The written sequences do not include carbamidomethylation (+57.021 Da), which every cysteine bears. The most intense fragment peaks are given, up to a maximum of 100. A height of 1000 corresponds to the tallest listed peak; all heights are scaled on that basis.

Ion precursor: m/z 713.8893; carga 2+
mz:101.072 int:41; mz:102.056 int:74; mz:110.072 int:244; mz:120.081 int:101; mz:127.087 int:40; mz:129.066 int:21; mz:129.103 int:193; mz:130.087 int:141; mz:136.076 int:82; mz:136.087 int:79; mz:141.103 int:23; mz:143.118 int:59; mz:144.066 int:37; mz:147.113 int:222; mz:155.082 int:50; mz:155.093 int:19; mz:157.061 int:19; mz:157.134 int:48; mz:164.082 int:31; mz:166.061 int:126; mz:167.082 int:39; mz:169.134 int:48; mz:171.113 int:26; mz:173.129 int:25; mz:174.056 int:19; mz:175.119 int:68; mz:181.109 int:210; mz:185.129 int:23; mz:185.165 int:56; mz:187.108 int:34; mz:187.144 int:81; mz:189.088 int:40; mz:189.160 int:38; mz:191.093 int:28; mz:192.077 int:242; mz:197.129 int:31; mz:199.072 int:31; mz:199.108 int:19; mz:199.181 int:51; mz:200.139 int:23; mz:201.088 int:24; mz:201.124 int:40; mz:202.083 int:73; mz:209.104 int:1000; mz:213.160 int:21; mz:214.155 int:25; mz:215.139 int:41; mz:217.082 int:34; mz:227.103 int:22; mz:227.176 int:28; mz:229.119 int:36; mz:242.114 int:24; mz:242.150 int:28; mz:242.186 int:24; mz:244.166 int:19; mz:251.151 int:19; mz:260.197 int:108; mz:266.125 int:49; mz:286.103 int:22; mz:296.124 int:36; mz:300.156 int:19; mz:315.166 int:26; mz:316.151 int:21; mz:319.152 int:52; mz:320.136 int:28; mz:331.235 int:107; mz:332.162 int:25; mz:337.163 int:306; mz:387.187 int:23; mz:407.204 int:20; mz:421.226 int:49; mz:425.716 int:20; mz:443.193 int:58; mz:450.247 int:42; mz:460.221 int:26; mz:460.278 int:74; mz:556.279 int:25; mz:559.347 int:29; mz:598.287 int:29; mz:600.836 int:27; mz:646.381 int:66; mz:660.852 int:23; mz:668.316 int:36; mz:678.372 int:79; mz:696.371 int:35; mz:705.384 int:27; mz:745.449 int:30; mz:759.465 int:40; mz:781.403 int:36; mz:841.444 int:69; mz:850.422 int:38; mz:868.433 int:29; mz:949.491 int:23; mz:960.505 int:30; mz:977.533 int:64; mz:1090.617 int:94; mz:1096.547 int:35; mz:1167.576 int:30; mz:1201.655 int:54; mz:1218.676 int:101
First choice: AHQLW(diox)LSVEALK [strong, 90%]
Formula: C65H103N17O19
Theoretical neutral mass: 1425.7616 Da
Matched intensity: 65%
Taxon: Homo sapiens
Residues whose order the peaks leave open: none
Peak assignments: immonium Q at 101.07 | immonium E at 102.06 | immonium H at 110.07 | y1-18 at 129.10 | y1-17 at 130.09 | y1 at 147.11 | int(AL-28) at 157.13 | int(LS-28) at 173.13 | a2 at 181.11 | int(AL) at 185.13 | int(SV) at 187.11 | b2-18 at 191.09 | int(EA) at 201.09 | int(LS) at 201.12 | b2 at 209.10 | int(QL-28) at 214.16 | int(VE) at 229.12 | int(QL) at 242.15 | y2-18 at 242.19 | y2 at 260.20 | int(HQ) at 266.13 | int(VEA) at 300.16 | int(SVE) at 316.15 | b3-18 at 319.15 | b3-17 at 320.14 | y3 at 331.24 | int(LW(diox)) at 332.16 | b3 at 337.16 | int(SVEA) at 387.19 | b7-18(2+) at 425.72 | b4 at 450.25 | int(QLW(diox)) at 460.22 | y4 at 460.28 | y5 at 559.35 | y10-18(2+) at 600.84 | y6 at 646.38 | b5 at 668.32 | y11(2+) at 678.37 | y7 at 759.47 | b6 at 781.40 | b7-18 at 850.42 | b7 at 868.43 | b8-18 at 949.49 | y8-17 at 960.51 | y8 at 977.53 | y9 at 1090.62 | b9 at 1096.55 | b10 at 1167.58 | y10-17 at 1201.66 | y10 at 1218.68

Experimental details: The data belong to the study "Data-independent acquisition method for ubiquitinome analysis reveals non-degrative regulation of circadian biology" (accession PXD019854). The sample derives from Homo sapiens. Experimental condition: strain: U2OS; material: cells; treatment: MG132 (proteasome inhibitor); dose: 10 µM; time: 4 h; medium: DMEM with 10% fetal bovine serum; extract: diGly (K-ε-GG) antibody enrichment; fraction: pool P2. For digestion, trypsin was used. Recorded with HCD fragmentation (instrument: Q Exactive).